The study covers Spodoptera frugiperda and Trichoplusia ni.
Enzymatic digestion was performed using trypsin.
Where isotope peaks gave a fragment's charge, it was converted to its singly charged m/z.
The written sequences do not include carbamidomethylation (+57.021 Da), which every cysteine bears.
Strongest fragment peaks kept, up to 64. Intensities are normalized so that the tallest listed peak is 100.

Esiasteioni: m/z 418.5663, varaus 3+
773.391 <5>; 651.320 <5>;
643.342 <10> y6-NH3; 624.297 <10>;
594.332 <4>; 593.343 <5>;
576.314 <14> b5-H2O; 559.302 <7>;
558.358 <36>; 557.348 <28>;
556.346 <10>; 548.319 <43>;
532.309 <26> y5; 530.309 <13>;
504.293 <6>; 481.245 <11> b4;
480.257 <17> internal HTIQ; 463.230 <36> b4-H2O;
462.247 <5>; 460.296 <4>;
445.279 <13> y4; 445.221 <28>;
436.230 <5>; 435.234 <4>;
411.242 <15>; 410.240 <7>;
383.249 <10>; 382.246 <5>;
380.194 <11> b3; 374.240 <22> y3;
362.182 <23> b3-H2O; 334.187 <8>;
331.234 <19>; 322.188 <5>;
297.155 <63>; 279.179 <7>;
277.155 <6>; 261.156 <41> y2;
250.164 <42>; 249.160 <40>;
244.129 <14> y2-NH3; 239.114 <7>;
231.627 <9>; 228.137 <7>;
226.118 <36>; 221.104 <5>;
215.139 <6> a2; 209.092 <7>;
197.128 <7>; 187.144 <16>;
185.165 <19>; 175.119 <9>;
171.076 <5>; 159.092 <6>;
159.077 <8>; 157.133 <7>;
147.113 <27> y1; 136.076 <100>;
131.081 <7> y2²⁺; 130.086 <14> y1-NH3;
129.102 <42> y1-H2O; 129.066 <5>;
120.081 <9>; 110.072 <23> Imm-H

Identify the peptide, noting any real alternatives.
  ELHTIQSALNK (firm, 99%)

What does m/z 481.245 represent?
Ion b4 is the peak at m/z 481.245: the first 4 residues (ELHT), charge 1+.